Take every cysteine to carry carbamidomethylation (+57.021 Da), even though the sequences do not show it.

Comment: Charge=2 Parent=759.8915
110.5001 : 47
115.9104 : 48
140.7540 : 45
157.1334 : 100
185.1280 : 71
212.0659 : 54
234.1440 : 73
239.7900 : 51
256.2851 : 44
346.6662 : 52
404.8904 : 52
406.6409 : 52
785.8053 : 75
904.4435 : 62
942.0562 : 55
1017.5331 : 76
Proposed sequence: ALTSELAQARDESK
Probability: 0.90
Modified residues: none | Backbone bonds with an ion: 4 of 13 | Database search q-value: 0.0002 | Measured neutral mass: 1517.768 Da | Stretches of unproven order: A1-L2, T3-E5, A7-E12, S13-K14
Labelled peaks: {"157.1334": "a2", "185.1280": "b2", "234.1440": "y2", "904.4435": "y8", "1017.5331": "y9"}

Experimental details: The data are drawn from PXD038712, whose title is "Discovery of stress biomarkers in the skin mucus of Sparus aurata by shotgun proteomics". Sample species: Sparus aurata. Sample conditions: material: skin mucus; treatment: hypoxia. Protease for the digest: trypsin. The mass spectrometer was Q Exactive.